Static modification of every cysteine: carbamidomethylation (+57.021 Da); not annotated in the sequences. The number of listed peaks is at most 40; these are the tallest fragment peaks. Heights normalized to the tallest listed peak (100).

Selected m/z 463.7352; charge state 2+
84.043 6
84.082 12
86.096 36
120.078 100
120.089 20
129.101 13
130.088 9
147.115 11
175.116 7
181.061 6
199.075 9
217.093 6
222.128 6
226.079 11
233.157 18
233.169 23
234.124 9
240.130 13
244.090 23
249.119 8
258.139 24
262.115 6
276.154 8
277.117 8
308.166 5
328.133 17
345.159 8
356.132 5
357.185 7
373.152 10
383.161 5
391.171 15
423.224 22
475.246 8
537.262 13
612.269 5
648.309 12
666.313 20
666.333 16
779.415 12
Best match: FIENFEK - firm
Modified residues: none
Calculated mass: 925.4545 Da
Cleavages seen: 5 of 6
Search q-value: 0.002
Measured neutral mass: 925.456 Da
Termini: one end was not made by the enzyme
Order not fixed by the main ion series: F1-I2
Annotation: {"Imm-L/I": 86.096, "a2": 233.169, "y3": 423.224, "y5": 666.313, "y1-H2O": 129.101, "y4": 537.262, "y5-H2O": 648.309, "Imm-K-NH3": 84.082, "y1": 147.115, "y1-NH3": 130.088, "y2": 276.154, "Imm-E-H2O": 84.043}

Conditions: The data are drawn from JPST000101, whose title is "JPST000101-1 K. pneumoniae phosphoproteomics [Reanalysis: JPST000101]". Taxonomy: Klebsiella pneumoniae. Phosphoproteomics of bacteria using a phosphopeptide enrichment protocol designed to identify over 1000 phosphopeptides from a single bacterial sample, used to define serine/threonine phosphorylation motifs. The sample: extract: phosphopeptide enrichment. Protease used: trypsin. Instrument used: TripleTOF 5600.